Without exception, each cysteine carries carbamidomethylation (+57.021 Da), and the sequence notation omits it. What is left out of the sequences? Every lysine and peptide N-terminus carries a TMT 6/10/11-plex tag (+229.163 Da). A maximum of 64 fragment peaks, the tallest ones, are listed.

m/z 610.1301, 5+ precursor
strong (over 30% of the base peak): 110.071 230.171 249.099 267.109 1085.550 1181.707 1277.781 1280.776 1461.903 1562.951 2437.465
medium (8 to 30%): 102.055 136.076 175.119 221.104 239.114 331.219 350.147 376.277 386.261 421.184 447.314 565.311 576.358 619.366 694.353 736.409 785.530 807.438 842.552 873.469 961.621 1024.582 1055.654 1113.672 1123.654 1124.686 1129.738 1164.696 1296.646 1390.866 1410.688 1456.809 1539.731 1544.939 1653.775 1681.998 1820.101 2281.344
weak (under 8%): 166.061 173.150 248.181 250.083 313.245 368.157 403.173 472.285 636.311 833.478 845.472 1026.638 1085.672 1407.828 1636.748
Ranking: {"YLTEHPDPNNENIVGYNNKK": "99%"}
Molecular formula: C127[13C]12H215N32[15N]3O41 | Monoisotopic mass: 3045.6128 Da | Matched intensity: 43% | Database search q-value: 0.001 | From protein: Pre-mRNA-processing-splicing factor 8 (PRPF8, Q6P2Q9) | Protein positions: 1113-1132 | Measured neutral mass: 3045.614 Da | Order not fixed by the main ion series: Y1-E4, P6-D7, P8-N9, N17-K19
Peaks accounted for:
- imm. E, 102.055
- imm. H, 110.071
- imm. Y, 136.076
- whole tag, 230.171
- int(HPD), 350.147
- int(TEH), 368.157
- y1, 376.277
- b4, 736.409
- a5, 845.472
- b5, 873.469
- y4, 961.621
- b7, 1085.550
- y5, 1124.686
- y6, 1181.707
- y7, 1280.776
- b9, 1296.646
- b10, 1410.688
- b11, 1539.731
- b12-NH3, 1636.748
- b12, 1653.775

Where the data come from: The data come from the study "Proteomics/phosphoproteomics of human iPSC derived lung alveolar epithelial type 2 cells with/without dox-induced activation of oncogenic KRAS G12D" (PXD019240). organism=Homo sapiens. Experimental condition: strain: iPSC line with NKX2-1 GFP and SFTPC tdTomato reporters; material: iPSC-derived alveolar epithelial type 2 cells; genotype: doxycycline-inducible KRAS G12D in AAVS1; extract: whole proteome; tmt mix: doxycycline vs vehicle. Enzymatic digestion was performed using trypsin. Acquisition was done on Q Exactive HF-X. Fragments with a clear isotope pattern were recalculated as singly charged ions.